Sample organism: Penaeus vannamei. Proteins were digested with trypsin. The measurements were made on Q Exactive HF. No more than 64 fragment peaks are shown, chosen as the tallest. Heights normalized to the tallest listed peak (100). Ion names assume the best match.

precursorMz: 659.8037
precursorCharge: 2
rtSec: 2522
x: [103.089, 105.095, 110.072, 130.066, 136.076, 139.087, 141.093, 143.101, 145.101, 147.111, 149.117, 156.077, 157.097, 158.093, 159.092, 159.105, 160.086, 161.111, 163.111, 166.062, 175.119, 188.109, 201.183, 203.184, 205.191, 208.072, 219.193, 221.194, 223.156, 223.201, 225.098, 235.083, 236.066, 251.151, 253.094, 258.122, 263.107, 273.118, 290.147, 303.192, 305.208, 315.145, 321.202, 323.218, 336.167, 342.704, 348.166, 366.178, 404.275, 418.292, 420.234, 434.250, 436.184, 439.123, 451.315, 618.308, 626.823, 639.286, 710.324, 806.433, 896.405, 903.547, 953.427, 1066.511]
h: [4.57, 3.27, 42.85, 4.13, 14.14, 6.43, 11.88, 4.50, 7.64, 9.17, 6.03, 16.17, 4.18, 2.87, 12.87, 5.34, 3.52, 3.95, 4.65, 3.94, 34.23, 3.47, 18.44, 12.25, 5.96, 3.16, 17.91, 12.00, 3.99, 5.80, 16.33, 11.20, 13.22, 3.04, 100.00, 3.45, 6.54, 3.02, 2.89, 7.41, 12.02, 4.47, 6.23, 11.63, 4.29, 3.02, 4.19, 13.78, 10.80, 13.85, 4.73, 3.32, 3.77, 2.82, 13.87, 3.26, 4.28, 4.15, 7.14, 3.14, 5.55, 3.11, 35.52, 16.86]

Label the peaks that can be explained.
175.119 = y(1) +R; 290.147 = y(2) +D; 639.286 = y(4) +WY; 710.324 = y(5) +A; 896.405 = y(6) +W; 953.427 = y(7) +G; 1066.511 = y(8) +I; 253.094 = b(2) +DH; 366.178 = b(3) +I; 158.093 = y(1)-NH3; 273.118 = y(2)-NH3; 436.184 = y(3)-NH3; 235.083 = b(2)-H2O; 348.166 = b(3)-H2O; 225.098 = a(2); 223.156 = internal-HI-CO; 251.151 = internal-HI; 258.122 = internal-WA; 315.145 = internal-GWA; 110.072 = imm(H); 136.076 = imm(Y); 159.092 = imm(W)

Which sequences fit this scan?
1) DHIGWAWYDR	99%